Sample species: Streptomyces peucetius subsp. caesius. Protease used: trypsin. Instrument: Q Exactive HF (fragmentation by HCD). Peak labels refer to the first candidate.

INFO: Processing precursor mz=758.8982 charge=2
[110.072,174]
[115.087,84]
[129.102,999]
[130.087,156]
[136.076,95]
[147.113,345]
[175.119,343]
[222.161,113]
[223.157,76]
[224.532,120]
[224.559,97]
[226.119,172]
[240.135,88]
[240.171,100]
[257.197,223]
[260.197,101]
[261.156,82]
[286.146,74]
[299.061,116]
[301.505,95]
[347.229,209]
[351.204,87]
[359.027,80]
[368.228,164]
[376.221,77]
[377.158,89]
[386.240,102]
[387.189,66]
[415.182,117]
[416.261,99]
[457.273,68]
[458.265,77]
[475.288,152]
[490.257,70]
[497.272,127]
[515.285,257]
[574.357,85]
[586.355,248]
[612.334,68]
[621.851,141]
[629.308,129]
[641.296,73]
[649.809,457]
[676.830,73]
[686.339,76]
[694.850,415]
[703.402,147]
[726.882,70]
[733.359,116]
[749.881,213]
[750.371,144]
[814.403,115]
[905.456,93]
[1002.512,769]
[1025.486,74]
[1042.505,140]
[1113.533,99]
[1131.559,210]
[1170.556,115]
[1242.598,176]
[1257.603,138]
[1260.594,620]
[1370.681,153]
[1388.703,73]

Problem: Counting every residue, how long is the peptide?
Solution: 13 amino acid residues.

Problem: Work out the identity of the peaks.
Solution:
ion	m/z
y1 +K	147.113
y2 +I	260.197
y3 +S	347.229
y4 +Q	475.288
y5 +V	574.357
y6 +E	703.402
y8 +SD	905.456
y9 +P	1002.512
y10 +E	1131.559
y11 +E	1260.594
y12 +K	1388.703
y12^2	694.850
b2 +KK	257.197
b3 +E	386.240
b4 +E	515.285
b5 +P	612.334
b7 +SD	814.403
b9 +EV	1042.505
b10 +Q	1170.556
b11 +S	1257.603
b11^2	629.308
b12 +I	1370.681
y1-H2O	129.102
y1-NH3	130.087
y4-H2O	457.273
y4-NH3	458.265
y10-H2O	1113.533
y11-H2O	1242.598
y12-NH3^2	686.339
b2-NH3	240.171
b3-H2O	368.228
b4-H2O	497.272
b9-NH3	1025.486
b12-H2O^2	676.830
precursor-H2O^2	749.881
precursor-NH3^2	750.371
int(KEE)	387.189

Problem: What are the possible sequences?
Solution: {"KKEEPSDEVQSIK": "99%"}

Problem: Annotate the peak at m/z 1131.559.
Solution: m/z 1131.559 = y10; the last 10 residues (EPSDEVQSIK), charge 1+.

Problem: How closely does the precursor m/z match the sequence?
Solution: Expected m/z 758.8963; deviation +2.5 ppm.

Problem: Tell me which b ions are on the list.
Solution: b2, b3, b4, b5, b7, b9, b10, b11 and b12.